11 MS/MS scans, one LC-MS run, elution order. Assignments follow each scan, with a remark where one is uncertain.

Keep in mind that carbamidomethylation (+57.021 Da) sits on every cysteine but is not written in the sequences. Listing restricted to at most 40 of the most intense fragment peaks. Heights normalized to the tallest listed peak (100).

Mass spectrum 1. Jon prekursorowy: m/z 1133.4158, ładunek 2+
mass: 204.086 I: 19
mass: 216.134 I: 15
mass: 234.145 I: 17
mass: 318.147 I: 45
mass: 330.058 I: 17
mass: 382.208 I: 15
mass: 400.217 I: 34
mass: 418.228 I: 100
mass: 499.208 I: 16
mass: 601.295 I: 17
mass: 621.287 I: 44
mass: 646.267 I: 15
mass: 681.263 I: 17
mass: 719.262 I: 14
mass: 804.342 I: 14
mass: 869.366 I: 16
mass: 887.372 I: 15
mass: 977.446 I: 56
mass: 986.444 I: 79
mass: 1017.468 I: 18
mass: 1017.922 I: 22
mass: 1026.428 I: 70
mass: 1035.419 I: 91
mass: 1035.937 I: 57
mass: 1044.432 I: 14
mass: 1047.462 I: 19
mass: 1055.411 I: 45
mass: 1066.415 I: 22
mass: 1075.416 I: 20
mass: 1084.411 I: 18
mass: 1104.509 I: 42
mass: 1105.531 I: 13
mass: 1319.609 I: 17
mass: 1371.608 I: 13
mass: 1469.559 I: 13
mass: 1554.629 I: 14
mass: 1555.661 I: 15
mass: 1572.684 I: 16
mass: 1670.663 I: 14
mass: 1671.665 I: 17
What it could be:
#1 AGSAETES(ph)ATKAS(ph)TDNS(ph)PSSK | 0.30
#2 AGSAETESAT(ph)KAS(ph)TDNS(ph)PSSK | 0.25
#3 AGSAETESAT(ph)KAST(ph)DNS(ph)PSSK | 0.10
#4 AGSAETES(ph)ATKAST(ph)DNS(ph)PSSK | 0.05
Identified fragments (top candidate): 216.13: y2-18, 234.15: y2, 400.22: y4-18, 418.23: y4, 499.21: b6-18, 601.30: y6-98, 646.27: b7, 681.26: y6-18, 887.37: b10-98, 1055.41: y10-98, 1084.41: precursor-98^2, 1469.56: b15-98

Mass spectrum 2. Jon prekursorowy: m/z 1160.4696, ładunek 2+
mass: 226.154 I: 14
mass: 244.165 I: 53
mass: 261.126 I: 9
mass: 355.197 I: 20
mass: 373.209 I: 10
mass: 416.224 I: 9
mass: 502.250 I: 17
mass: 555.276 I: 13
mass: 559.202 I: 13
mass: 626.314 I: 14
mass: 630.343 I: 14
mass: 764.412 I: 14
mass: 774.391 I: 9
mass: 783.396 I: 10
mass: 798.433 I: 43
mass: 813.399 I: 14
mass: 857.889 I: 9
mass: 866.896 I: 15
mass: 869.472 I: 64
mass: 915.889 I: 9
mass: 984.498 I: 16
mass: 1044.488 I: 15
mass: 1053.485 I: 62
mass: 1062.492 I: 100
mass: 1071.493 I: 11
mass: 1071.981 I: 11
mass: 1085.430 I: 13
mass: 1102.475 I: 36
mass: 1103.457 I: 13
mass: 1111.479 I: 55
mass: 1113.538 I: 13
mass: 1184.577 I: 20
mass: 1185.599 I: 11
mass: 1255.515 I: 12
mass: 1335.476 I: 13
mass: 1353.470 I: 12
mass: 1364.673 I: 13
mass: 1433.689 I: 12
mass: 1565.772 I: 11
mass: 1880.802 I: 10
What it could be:
#1 ASTDNS(ph)PS(ph)SKAEDAPAKEEPK with an M+1 precursor | 0.35
#2 AS(ph)TDN(deam)SPS(ph)SKAEDAPAKEEPK | 0.25
#3 ASTDNS(ph)PSS(ph)KAEDAPAKEEPK with an M+1 precursor | 0.25
Identified fragments (top candidate): 226.15: y2-18, 244.17: y2, 355.20: y3-18, 373.21: y3, 502.25: y4, 555.28: int(PAKEE), 630.34: y5, 783.40: y15-98^2, 798.43: y7, 866.90: y16-98^2, 869.47: y8, 915.89: y16^2, 984.50: y9, 1113.54: y10, 1184.58: y11, 1565.77: y15-98

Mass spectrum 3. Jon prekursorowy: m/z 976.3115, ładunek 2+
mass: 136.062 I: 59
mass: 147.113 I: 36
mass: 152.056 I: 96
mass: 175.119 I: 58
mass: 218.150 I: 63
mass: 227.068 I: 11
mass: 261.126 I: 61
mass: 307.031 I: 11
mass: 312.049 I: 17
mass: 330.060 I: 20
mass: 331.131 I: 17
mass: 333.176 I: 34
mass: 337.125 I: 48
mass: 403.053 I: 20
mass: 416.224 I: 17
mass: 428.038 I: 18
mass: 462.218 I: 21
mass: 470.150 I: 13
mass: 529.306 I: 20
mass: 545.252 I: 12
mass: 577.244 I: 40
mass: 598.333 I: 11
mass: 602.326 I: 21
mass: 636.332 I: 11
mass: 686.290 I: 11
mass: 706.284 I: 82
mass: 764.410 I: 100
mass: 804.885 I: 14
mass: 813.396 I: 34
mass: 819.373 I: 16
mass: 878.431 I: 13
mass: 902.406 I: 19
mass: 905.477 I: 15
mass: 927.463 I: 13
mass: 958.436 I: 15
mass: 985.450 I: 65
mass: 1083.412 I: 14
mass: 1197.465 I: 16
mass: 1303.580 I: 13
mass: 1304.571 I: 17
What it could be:
#1 ESSDS(ph)ANT(ph)T(ph)IEDEDAK | 0.35
#2 ESS(ph)DSANT(ph)T(ph)IEDEDAK | 0.25
#3 ES(ph)SDSANT(ph)T(ph)IEDEDAK | 0.25
Identified fragments (top candidate): 147.11: y1, 218.15: y2, 333.18: y3, 462.22: y4, 577.24: y5, 706.28: y6, 819.37: y7, 902.41: y8-98, 1083.41: y9-98, 1197.47: y10-98

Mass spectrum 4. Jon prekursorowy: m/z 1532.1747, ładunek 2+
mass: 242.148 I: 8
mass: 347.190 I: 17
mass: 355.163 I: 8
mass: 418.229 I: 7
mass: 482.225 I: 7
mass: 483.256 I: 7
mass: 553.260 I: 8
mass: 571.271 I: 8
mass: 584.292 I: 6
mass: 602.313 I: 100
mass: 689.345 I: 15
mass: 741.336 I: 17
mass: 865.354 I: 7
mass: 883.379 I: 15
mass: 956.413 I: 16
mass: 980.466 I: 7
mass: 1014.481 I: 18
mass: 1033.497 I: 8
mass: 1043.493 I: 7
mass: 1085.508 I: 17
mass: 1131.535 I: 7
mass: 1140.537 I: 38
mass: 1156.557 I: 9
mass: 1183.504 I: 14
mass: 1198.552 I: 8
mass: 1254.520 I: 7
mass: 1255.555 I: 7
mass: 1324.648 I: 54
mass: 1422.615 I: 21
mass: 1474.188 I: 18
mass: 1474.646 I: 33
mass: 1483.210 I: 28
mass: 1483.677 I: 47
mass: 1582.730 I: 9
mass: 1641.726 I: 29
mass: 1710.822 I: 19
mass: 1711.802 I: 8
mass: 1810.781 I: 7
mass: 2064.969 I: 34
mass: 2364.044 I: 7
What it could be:
#1 EELQAN(deam)GSAPAADKEEPAAAGS(ph)GAASPSAAEK | 0.90
Identified fragments: 242.15: int(LQ), 347.19: y3, 355.16: int(PAAD), 418.23: y4, 482.23: b4-18, 483.26: int(PAADK), 553.26: b5-18, 571.27: b5, 584.29: y6-18, 602.31: y6, 689.35: y7, 883.38: b9-18, 1014.48: y12-98, 1085.51: y13-98, 1140.54: b12, 1156.56: y14-98, 1183.50: y13, 1254.52: y14, 1255.56: b13, 1324.65: y16-98, 1422.62: y16, 1483.21: precursor-98^2, 1582.73: y18-98, 1641.73: b16, 1710.82: y19-98, 2064.97: y23-98, 2364.04: b26-98

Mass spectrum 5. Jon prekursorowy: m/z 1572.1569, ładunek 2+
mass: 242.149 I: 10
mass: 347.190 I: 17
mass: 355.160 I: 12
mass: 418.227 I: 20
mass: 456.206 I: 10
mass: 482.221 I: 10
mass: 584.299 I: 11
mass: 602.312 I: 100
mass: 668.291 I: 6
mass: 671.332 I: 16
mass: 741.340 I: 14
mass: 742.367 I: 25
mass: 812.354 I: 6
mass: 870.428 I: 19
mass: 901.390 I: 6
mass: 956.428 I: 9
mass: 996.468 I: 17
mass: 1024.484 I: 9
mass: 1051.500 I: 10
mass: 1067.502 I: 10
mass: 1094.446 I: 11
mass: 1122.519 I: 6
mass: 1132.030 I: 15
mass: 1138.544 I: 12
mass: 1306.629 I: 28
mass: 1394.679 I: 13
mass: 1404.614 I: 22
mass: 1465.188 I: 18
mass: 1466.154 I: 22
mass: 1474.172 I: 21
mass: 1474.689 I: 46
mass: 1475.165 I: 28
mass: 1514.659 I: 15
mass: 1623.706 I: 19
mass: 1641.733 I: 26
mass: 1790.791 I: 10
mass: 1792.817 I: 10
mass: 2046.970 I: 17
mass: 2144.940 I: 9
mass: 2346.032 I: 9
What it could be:
#1 EELQAN(deam)GSAPAADKEEPAAAGS(ph)GAAS(ph)PSAAEK | 0.90
Identified fragments: 242.15: int(LQ), 347.19: y3, 355.16: int(PAAD), 418.23: y4, 456.21: int(PSAAE), 482.22: b4-18, 584.30: y6-18, 602.31: y6, 668.29: b6-18, 671.33: y7-98, 742.37: y8-98, 870.43: y10-98, 901.39: b9, 1094.45: y12-98, 1122.52: b12-18, 1404.61: y16-98, 1623.71: b16-18, 1641.73: b16, 1790.79: y19-98, 2144.94: y23-98

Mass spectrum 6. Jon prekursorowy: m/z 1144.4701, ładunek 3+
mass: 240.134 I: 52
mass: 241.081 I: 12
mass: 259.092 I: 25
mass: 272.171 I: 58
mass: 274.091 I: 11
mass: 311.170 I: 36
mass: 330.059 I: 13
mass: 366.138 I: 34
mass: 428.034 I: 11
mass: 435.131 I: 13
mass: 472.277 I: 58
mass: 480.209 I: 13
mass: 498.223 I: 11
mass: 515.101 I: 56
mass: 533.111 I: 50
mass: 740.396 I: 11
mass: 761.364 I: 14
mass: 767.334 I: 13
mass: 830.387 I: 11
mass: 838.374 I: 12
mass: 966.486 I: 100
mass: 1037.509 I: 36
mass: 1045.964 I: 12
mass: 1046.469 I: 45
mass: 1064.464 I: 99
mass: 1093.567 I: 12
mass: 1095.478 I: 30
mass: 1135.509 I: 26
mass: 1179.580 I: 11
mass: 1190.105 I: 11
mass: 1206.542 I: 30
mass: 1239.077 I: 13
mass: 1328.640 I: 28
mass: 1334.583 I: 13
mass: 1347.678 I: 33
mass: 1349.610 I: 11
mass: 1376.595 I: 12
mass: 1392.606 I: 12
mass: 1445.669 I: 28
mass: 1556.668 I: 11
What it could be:
#1 EEPAAAGS(ph)GAAS(ph)PSAAEKDEPAAAAPEAGAS(ph)PVEK | 0.50
#2 EEPAAAGSGAAS(ph)PS(ph)AAEKDEPAAAAPEAGAS(ph)PVEK | 0.25
#3 EEPAAAGS(ph)GAASPS(ph)AAEKDEPAAAAPEAGAS(ph)PVEK | 0.10
Identified fragments (top candidate): 240.13: int(PAA), 241.08: b2-18, 259.09: b2, 311.17: int(PAAA), 472.28: y4, 480.21: b5-18, 498.22: b5, 740.40: y8-98, 767.33: y7, 838.37: y8, 966.49: y10-98, 1046.47: y10-18, 1064.46: y10, 1135.51: y11, 1206.54: y12, 1347.68: y15-98, 1445.67: y15

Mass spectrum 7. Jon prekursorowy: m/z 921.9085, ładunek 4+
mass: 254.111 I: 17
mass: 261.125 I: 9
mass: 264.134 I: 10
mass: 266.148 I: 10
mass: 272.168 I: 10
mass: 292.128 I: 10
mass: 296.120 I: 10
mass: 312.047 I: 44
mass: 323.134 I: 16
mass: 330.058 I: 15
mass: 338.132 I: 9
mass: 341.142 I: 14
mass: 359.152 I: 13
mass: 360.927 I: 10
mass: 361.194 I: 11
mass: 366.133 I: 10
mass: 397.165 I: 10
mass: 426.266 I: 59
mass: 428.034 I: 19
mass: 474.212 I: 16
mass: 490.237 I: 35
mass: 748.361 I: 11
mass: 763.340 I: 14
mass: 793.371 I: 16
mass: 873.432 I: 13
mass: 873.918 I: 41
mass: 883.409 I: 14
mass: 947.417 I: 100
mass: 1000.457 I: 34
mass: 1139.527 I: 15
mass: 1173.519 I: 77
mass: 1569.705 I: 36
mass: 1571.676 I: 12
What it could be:
#1 ETPSSSPVS(ph)PQETPQHESKPGLEPEPSSADEWR with an M+2 precursor | 0.15
#2 ETPSSS(ph)PVSPQETPQHESKPGLEPEPSSADEWR with an M+2 precursor | 0.15
#3 ETPSSSPVSPQET(ph)PQHESKPGLEPEPSSADEWR with an M+2 precursor | 0.10
#4 ET(ph)PSSSPVSPQETPQHESKPGLEPEPSSADEWR with an M+2 precursor | 0.05
Identified fragments (top candidate): 341.14: int(QET-18), 359.15: int(QET), 361.19: y2, 397.17: b4-18, 474.21: y8^2, 490.24: y3, 763.34: y6, 947.42: y8, 1173.52: y10, 1569.71: y14

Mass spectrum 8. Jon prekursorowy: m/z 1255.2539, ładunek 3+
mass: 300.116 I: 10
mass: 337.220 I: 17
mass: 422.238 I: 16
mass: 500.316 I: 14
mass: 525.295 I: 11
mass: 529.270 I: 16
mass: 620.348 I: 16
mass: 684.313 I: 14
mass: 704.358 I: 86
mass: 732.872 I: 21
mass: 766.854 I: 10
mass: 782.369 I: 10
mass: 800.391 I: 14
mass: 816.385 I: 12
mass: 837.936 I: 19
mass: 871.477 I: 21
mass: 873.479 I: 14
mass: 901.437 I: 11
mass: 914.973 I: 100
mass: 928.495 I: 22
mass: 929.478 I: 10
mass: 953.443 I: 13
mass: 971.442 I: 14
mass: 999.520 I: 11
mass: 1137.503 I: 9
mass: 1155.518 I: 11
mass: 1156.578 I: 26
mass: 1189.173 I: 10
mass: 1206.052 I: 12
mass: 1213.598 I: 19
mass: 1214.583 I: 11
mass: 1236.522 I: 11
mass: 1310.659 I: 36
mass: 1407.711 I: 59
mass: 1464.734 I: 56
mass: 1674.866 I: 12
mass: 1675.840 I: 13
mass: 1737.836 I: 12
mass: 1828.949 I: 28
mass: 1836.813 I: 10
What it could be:
#1 EKVVS(ph)PPAT(ph)PDNPADSPAPGPLGPPGPMGPPGPPGPPR with an M+2 precursor | 0.40
#2 EKVVS(ph)PPATPDNPADS(ph)PAPGPLGPPGPMGPPGPPGPPR with an M+2 precursor | 0.40
#3 EKVVS(ph)PPATPDN(deam)PADS(ph)PAPGPLGPPGPMGPPGPPGPPR with an M+1 precursor | 0.10
Identified fragments (top candidate): 300.12: int(DSP), 422.24: int(PGPLG), 525.30: b5-98, 620.35: y6, 704.36: y15^2, 732.87: y16^2, 837.94: y18^2, 871.48: y9, 914.97: y20^2, 928.50: y10, 1156.58: y12, 1213.60: y13, 1310.66: y14, 1407.71: y15, 1464.73: y16, 1674.87: y18, 1828.95: y20

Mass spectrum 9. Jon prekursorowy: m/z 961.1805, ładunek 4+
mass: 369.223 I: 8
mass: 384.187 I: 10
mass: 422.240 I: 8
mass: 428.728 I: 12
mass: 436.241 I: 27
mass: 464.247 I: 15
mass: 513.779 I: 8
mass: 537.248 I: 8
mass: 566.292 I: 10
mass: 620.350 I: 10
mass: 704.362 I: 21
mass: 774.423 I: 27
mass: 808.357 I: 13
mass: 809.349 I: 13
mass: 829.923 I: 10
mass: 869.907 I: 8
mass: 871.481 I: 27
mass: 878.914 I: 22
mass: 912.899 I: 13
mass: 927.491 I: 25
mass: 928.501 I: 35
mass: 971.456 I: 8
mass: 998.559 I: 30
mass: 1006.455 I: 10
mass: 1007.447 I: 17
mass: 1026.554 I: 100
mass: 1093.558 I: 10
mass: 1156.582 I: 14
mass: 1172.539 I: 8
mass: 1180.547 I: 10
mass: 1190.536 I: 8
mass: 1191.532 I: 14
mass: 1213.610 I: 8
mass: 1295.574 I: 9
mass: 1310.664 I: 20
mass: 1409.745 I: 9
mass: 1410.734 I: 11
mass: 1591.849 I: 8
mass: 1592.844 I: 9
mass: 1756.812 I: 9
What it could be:
#1 EKVVS(ph)PPAT(ph)PDNPADS(ph)PAPGPLGPPGPMGPPGPPGPPR | 0.75
Identified fragments: 369.22: y3, 422.24: int(PGPLG), 436.24: y9^2, 537.25: int(PPGPMG), 620.35: y6, 704.36: y15^2, 774.42: y8, 871.48: y9, 928.50: y10, 971.46: b9-98, 1156.58: y12, 1213.61: y13, 1310.66: y14

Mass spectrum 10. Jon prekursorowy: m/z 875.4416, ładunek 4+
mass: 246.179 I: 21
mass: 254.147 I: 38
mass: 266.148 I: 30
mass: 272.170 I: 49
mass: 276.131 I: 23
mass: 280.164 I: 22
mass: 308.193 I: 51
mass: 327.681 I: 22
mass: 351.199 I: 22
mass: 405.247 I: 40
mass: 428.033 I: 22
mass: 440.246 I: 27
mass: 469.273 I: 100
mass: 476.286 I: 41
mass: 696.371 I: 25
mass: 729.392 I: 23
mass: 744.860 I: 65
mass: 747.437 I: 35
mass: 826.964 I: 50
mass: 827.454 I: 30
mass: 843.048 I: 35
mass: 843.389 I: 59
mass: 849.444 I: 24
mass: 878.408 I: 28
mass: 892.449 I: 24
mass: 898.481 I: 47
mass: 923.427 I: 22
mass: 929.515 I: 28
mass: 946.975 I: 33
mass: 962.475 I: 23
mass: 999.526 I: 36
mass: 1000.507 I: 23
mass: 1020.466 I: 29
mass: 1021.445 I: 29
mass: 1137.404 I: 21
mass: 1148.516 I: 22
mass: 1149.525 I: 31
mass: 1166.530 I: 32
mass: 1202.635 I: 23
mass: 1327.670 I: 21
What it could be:
#1 ASLPAPPLPGANNSSETPPPLPPKS(ph)PSFQAPPQK with an M+2 precursor | 0.35
#2 ASLPAPPLPGAN(deam)NSSETPPPLPPKS(ph)PSFQAPPQK with an M+1 precursor | 0.10
#3 ASLPAPPLPGANN(deam)SSETPPPLPPKS(ph)PSFQAPPQK with an M+1 precursor | 0.10
Identified fragments (top candidate): 254.15: b3-18, 266.15: int(PAP), 308.19: int(PPL), 351.20: b4-18, 405.25: int(PPLP), 440.25: b5, 469.27: y4, 476.29: int(PAPPL), 744.86: y13^2, 747.44: b8, 946.98: y17^2, 999.53: y9, 1148.52: y10-18, 1149.53: y10-18 iso1, 1166.53: y10

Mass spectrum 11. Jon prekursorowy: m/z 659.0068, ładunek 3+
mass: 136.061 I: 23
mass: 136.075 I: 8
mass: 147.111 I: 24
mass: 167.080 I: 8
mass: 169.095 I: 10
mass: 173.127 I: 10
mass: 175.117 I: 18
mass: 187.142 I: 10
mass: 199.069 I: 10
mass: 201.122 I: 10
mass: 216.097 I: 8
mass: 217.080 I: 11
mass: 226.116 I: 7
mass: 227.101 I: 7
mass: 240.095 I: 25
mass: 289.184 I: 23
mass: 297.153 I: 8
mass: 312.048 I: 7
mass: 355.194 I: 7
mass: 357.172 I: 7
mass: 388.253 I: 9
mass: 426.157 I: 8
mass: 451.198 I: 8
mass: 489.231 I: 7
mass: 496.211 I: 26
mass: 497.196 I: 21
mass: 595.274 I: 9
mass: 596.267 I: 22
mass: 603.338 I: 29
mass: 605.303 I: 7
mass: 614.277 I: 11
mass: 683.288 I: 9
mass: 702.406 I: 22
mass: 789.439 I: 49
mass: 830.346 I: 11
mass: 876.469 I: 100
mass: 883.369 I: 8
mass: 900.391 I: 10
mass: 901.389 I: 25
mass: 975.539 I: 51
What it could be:
#1 EQAN(deam)AVSEAVVSSVNTVAAK | 0.90
Identified fragments: 147.11: y1, 199.07: int(SE-18), 201.12: y2-17, 216.10: int(NT), 217.08: int(SE), 240.10: b2-18, 289.18: y3, 357.17: int(AN(deam)AV), 388.25: y4, 426.16: b4-18, 497.20: b5-18, 596.27: b6-18, 603.34: y6, 614.28: b6, 683.29: b7-18, 702.41: y7, 789.44: y8, 830.35: b8, 876.47: y9, 883.37: b9-18, 901.39: b9, 975.54: y10

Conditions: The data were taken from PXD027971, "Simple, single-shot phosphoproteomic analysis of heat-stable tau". The study's record names Macaca mulatta and Rattus norvegicus. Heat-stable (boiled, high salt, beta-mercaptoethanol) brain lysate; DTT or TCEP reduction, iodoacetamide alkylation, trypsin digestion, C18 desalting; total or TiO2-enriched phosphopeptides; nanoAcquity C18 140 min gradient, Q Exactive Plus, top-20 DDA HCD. The sample: material: dorsolateral prefrontal cortex; time: 25.3 years of age; age group: aged; extract: heat-stable fraction, TiO2 phosphopeptide enrichment. Peptides were generated by digestion with trypsin.